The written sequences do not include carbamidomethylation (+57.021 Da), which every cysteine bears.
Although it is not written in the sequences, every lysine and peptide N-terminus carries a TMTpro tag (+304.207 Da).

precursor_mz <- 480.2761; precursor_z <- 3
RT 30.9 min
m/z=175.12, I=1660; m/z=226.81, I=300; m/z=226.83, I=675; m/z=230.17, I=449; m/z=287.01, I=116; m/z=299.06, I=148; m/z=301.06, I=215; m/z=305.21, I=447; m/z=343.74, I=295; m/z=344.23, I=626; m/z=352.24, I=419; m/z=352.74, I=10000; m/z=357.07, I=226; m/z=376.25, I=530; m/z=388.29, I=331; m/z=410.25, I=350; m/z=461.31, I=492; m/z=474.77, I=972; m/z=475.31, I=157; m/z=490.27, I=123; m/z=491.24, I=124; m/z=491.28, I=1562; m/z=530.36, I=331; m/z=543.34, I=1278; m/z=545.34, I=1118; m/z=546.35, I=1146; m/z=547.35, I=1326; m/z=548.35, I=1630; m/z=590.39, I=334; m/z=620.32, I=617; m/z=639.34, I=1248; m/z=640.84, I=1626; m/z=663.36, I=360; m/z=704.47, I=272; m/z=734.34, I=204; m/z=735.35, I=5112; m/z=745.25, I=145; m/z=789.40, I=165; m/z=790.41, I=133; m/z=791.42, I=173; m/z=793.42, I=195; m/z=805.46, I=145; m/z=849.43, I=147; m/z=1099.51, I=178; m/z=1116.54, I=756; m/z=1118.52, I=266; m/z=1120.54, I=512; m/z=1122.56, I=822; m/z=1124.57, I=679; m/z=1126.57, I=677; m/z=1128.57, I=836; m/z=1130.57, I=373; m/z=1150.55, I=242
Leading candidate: ADEDPKR
Conf.: high
Next best: none found
Bond coverage: 5 of 6 | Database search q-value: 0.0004 | Protein match: Fused isobutyryl-CoA mutase (icmF, Q6MLZ8) | Position in protein: 573-579 | Species: Bdellovibrio bacteriovorus | Neutral mass: 1437.806 Da
Peaks accounted for:
m/z=175.12, I=1660 = y1; m/z=226.81, I=300 = n/a; m/z=226.83, I=675 = n/a; m/z=230.17, I=449 = n/a; m/z=287.01, I=116 = n/a; m/z=299.06, I=148 = n/a; m/z=301.06, I=215 = n/a; m/z=305.21, I=447 = cleaved tag; m/z=343.74, I=295 = n/a; m/z=344.23, I=626 = y3-NH3++; m/z=352.24, I=419 = n/a; m/z=352.74, I=10000 = y3++; m/z=357.07, I=226 = n/a; m/z=376.25, I=530 = b1; m/z=388.29, I=331 = n/a; m/z=410.25, I=350 = y4++; m/z=461.31, I=492 = n/a; m/z=474.77, I=972 = y5++; m/z=475.31, I=157 = n/a; m/z=490.27, I=123 = n/a; m/z=491.24, I=124 = n/a; m/z=491.28, I=1562 = b2; m/z=530.36, I=331 = PK internal; m/z=543.34, I=1278 = n/a; m/z=545.34, I=1118 = n/a; m/z=546.35, I=1146 = n/a; m/z=547.35, I=1326 = n/a; m/z=548.35, I=1630 = n/a; m/z=590.39, I=334 = y2-NH3; m/z=620.32, I=617 = b3; m/z=639.34, I=1248 = n/a; m/z=640.84, I=1626 = n/a; m/z=663.36, I=360 = n/a; m/z=704.47, I=272 = y3; m/z=734.34, I=204 = n/a; m/z=735.35, I=5112 = b4; m/z=745.25, I=145 = n/a; m/z=789.40, I=165 = n/a; m/z=790.41, I=133 = n/a; m/z=791.42, I=173 = n/a; m/z=793.42, I=195 = n/a; m/z=805.46, I=145 = n/a; m/z=849.43, I=147 = n/a; m/z=1099.51, I=178 = n/a; m/z=1116.54, I=756 = n/a; m/z=1118.52, I=266 = n/a; m/z=1120.54, I=512 = n/a; m/z=1122.56, I=822 = n/a; m/z=1124.57, I=679 = n/a; m/z=1126.57, I=677 = n/a; m/z=1128.57, I=836 = n/a; m/z=1130.57, I=373 = n/a; m/z=1150.55, I=242 = n/a

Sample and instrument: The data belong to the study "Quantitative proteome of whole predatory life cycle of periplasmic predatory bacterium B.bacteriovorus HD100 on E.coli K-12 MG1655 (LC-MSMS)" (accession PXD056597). Sample origin: Bdellovibrio bacteriovorus HD100. Protease used: trypsin. Mass spectrometer used: Orbitrap Fusion Lumos.